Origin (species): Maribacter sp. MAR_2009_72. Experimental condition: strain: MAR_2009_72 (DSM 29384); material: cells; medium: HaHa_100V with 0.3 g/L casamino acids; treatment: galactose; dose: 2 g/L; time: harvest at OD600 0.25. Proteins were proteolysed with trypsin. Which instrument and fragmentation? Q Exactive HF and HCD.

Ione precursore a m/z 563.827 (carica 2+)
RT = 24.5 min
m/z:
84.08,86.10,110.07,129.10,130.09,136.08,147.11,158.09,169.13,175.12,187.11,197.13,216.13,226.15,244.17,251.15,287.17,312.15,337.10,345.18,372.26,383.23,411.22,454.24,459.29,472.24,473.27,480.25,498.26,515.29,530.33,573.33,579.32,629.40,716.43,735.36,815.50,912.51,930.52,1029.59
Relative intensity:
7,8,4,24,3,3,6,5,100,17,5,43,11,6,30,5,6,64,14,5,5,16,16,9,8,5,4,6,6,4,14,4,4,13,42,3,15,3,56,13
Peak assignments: y1 at 147.11, y2 at 244.17, y3 at 372.26, y4 at 459.29, y5 at 530.33, y6 at 629.40, y7 at 716.43, y8 at 815.50, y9 at 930.52, y10 at 1029.59, y10^2+ at 515.29, b2 at 197.13, b3 at 312.15, b4 at 411.22, b5 at 498.26, y1-H2O at 129.10, y1-NH3 at 130.09, y2-H2O at 226.15, y9-H2O at 912.51, b5-H2O at 480.25, b6-H2O at 579.32, a2 at 169.13, int(VS) at 187.11, int(SK) at 216.13, int(ASK) at 287.17, int(SVAS) at 345.18, immonium K-NH3 at 84.08
Sequence: PVDVSVASKPK
Chance of being right: 99%
Share of listed intensity explained: 84%; Bonds covered: 10 of 10; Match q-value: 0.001; Peptide ends: one end was not made by the enzyme; Residues whose order the peaks leave open: none